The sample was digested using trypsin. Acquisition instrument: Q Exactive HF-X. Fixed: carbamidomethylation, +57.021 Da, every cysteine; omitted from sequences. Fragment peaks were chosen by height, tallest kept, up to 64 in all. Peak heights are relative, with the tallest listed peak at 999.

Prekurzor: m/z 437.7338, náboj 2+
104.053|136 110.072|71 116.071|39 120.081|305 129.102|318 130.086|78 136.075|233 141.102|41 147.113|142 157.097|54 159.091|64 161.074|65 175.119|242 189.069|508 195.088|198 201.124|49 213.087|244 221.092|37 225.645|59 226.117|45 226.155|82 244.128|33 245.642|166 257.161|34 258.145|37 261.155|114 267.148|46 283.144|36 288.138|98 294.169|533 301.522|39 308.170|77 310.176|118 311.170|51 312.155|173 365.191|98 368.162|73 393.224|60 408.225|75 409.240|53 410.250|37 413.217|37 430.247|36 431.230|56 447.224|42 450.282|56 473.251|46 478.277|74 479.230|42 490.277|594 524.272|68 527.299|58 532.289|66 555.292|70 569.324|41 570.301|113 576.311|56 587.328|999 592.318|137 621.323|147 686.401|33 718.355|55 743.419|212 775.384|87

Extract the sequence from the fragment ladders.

Neutral mass 873.453 Da (precursor m/z 437.7338, 2+).

y ladder, read from the C-terminal end, beginning with water plus a proton (19.018):
y1 175.119: +156.101 = R
y3 393.224: +218.105 = a mass that would fit A + F
y4 490.277: +97.053 = P
y5 587.328: +97.051 = P
y6 686.401: +99.073 = V
y7 743.419: +57.018 = G
Spacing between the final y ion and MH+: 131.04 = M

b series, reading in from the N-terminus, initial value a proton (1.007):
b2 189.069: +188.062 = a mass that would fit G + M, or S + T
b3 288.138: +99.069 = V

These singly charged ions give only part of the sequence: MGVPP[gap 218.105]R.

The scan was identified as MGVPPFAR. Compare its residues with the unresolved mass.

- FA: calculated 218.106, observed 218.105
Whole peptide: calculated 873.453 Da, measured 873.453.

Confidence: 0.99
Assigned peaks: 175.12: y1+ | 393.22: y3+ | 490.28: y4+ | 245.64: y4++ | 587.33: y5+ | 294.17: y5++ | 686.40: y6+ | 743.42: y7+ | 189.07: b2+ | 288.14: b3+ | 473.25: y4-NH3+ | 570.30: y5-NH3+ | 161.07: a2+ | 129.10: internal-GV-CO | 157.10: internal-GV | 413.22: internal-PPFA | 104.05: immonium M | 120.08: immonium F